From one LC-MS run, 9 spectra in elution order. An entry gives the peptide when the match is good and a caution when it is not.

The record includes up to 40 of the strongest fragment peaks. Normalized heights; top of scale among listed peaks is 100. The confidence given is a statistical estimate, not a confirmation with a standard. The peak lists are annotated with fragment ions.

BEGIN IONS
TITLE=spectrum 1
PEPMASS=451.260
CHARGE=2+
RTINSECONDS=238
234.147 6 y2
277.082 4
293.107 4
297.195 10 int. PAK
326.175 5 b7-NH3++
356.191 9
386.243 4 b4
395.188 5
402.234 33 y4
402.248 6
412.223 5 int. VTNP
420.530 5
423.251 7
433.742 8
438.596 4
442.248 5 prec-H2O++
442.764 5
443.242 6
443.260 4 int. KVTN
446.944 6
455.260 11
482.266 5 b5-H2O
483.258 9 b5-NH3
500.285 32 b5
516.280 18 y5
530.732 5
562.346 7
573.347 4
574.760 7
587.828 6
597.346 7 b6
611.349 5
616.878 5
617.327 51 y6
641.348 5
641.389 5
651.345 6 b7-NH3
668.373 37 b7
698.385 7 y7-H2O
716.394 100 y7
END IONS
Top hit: GKVTNPAKS
Probability correct: 0.99
Calculated mass: 900.5029 Da; Intensity explained: 73%; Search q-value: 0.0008; Taxon: Mus musculus

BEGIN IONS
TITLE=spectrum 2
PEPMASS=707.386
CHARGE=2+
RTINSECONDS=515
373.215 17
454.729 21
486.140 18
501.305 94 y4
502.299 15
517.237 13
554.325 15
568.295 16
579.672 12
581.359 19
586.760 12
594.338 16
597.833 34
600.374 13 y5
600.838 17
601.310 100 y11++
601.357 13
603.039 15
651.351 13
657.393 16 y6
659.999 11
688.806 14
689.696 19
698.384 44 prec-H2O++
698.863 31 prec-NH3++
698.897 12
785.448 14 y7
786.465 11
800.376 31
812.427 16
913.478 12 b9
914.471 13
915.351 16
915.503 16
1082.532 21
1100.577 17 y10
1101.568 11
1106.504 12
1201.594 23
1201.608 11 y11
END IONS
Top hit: IVTGEEQGVPKEK
Probability correct: 0.99
Calculated mass: 1412.7511 Da; Intensity explained: 42%; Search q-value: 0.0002; Taxon: Mus musculus

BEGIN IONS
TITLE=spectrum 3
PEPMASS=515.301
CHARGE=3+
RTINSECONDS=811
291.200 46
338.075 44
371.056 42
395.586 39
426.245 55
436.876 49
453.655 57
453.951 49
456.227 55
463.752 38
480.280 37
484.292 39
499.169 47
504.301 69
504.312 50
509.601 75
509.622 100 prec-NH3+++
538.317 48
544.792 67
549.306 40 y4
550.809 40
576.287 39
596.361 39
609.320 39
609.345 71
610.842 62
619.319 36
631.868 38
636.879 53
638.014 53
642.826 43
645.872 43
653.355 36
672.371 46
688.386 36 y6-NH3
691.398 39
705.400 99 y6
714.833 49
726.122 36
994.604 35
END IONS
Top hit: AIRQKNQGVNFLR
Probability correct: 0.60
Alternative assignments: something else (0.40)

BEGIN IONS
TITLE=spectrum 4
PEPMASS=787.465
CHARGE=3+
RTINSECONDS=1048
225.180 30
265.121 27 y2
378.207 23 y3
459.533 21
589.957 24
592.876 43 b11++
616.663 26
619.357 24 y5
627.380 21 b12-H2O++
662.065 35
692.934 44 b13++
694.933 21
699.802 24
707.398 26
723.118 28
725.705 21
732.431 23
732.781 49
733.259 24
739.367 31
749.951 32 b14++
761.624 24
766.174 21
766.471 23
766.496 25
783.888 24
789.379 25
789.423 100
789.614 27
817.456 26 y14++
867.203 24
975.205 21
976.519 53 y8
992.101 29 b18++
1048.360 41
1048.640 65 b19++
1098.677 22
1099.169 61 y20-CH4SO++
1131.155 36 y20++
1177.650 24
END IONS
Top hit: VAAKKTKKSLESINSRLQLVM(ox)
Probability correct: 0.90
Calculated mass: 2359.3621 Da; Intensity explained: 38%; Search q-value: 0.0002; Taxon: Mus musculus

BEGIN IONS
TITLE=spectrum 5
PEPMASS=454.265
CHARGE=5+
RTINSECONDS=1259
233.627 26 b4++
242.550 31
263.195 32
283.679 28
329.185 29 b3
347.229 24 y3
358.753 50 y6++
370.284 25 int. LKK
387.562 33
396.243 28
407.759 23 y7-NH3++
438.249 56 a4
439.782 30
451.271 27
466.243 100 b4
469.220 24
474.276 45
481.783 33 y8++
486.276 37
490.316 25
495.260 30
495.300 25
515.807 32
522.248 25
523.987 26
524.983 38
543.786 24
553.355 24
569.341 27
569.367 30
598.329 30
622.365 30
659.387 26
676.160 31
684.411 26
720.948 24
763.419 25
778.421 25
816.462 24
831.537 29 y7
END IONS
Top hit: (ac)-SKAHPPELKKFMDKKLSLK
Probability correct: 0.90
Calculated mass: 2266.2871 Da; Intensity explained: 31%; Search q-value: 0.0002; Taxon: Mus musculus

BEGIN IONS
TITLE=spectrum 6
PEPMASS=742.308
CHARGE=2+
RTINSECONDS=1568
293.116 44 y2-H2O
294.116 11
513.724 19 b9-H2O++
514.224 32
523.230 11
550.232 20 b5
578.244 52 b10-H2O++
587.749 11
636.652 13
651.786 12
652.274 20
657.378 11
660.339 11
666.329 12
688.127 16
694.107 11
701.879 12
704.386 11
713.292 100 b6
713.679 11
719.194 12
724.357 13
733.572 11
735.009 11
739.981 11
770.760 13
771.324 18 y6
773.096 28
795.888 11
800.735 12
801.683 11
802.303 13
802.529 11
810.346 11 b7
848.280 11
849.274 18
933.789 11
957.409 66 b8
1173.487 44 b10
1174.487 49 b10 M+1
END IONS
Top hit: ADHPEYPFSEEY
Probability correct: 0.90
Calculated mass: 1482.5939 Da; Intensity explained: 51%; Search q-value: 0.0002; Taxon: Mus musculus

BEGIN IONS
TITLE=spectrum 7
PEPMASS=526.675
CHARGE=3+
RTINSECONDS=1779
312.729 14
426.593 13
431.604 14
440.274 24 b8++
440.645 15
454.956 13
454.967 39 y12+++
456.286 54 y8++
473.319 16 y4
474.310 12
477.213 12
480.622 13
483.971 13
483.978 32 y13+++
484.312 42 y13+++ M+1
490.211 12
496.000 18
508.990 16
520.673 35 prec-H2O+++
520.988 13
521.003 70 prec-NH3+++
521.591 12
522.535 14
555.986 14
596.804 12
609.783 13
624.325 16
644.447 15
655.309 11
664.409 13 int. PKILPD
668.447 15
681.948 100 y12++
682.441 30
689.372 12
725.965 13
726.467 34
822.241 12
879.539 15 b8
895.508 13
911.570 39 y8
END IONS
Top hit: KSPKILPDILRKIG
Probability correct: 0.90
Calculated mass: 1577.0028 Da; Intensity explained: 54%; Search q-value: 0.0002; Taxon: Mus musculus

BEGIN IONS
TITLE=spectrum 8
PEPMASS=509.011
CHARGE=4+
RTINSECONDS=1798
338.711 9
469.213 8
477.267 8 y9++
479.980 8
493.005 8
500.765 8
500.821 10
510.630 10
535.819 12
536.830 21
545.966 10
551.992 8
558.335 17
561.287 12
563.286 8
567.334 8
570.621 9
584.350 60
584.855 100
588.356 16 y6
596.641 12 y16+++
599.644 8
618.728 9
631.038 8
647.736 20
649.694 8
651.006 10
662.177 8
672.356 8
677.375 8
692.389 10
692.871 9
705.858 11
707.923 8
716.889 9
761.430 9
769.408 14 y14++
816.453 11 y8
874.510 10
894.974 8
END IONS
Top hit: SGTSYKDLMPHDLARAALS
Probability correct: 0.90
Calculated mass: 2032.0048 Da; Intensity explained: 11%; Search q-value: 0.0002; Taxon: Mus musculus

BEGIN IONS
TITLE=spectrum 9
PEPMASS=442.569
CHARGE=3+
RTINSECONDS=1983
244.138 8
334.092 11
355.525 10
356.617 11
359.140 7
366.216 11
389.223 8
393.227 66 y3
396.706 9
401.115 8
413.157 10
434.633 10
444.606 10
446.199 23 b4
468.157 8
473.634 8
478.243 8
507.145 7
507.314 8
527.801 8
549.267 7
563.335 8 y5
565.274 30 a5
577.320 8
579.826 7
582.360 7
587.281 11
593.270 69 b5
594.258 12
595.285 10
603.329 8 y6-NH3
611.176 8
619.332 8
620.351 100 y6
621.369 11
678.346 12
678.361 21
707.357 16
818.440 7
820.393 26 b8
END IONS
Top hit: SSRDFLGGLAFR
Probability correct: 0.99
Calculated mass: 1324.6888 Da; Intensity explained: 52%; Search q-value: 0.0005; Taxon: Mus musculus

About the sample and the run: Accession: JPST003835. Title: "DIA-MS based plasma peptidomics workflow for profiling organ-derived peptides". Species of origin: Mus musculus. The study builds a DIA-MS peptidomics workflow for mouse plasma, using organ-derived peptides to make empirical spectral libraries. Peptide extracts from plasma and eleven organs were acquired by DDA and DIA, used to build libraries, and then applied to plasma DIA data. Prep note: protease digestion skipped. For these measurements the instrument was timsTOF HT.